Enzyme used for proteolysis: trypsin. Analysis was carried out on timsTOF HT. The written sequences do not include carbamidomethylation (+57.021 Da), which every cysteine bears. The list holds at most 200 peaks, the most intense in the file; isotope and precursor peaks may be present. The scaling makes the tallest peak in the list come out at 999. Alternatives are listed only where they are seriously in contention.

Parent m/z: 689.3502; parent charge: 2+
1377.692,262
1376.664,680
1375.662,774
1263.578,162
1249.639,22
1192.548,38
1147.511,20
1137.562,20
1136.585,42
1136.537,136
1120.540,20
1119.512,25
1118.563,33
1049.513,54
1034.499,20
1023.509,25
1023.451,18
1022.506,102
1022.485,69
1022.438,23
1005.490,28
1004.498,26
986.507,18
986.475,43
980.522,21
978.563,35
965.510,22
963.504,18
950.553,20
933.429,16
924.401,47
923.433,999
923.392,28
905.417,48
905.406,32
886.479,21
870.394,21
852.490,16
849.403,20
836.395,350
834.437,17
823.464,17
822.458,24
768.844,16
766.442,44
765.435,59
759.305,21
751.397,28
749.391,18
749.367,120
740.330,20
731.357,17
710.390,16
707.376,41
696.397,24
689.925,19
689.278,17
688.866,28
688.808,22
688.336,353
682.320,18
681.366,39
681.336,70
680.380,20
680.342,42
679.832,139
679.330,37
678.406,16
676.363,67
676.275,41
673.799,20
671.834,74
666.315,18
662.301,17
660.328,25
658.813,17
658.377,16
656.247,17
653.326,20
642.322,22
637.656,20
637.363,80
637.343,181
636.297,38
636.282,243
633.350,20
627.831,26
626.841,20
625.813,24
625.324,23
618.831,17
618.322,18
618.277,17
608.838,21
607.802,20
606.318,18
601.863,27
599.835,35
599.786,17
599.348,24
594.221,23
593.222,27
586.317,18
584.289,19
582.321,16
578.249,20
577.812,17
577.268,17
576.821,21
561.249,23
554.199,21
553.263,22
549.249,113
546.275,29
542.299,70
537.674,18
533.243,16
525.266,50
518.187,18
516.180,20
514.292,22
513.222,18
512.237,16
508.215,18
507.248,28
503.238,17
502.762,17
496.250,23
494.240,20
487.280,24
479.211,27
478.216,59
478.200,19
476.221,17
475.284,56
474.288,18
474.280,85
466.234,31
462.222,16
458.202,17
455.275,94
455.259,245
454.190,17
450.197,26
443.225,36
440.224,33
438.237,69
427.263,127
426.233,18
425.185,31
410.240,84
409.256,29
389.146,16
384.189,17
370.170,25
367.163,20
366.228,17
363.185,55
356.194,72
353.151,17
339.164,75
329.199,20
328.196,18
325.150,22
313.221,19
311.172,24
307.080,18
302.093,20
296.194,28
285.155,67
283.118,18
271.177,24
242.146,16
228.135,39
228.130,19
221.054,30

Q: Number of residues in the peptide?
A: Number of residues: 14.

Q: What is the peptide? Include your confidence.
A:
#1 AGLNVSSISADDTK, 0.99

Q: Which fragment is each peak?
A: 363.185 y3; 478.216 y4; 549.249 y5; 636.282 y6; 749.367 y7; 836.395 y8; 923.433 y9; 462.222 y9++; 1022.506 y10; 1136.537 y11; 1249.639 y12; 625.324 y12++; 242.146 b3; 356.194 b4; 455.259 b5; 542.299 b6; 618.277 y6-H2O; 731.357 y7-H2O; 905.417 y9-H2O; 1004.498 y10-H2O; 1005.490 y10-NH3; 503.238 y10-NH3++; 1119.512 y11-NH3; 339.164 b4-NH3; 438.237 b5-NH3; 525.266 b6-NH3; 328.196 a4; 680.342 p-H2O++; 1377.692 p; 228.135 int LN; 285.155 int GLN; 1023.509 y10 iso1

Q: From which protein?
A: PorT family protein (D1632_11095, A0A3M7LBI4), residues 38 to 51 (shared; other genes: 1).

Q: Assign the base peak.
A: The peak at m/z 923.433 is assigned to y9, which represents the last 9 residues (SSISADDTK), charge 1+.

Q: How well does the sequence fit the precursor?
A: That is an error of +5.4 ppm, since the calculated m/z is 689.3464.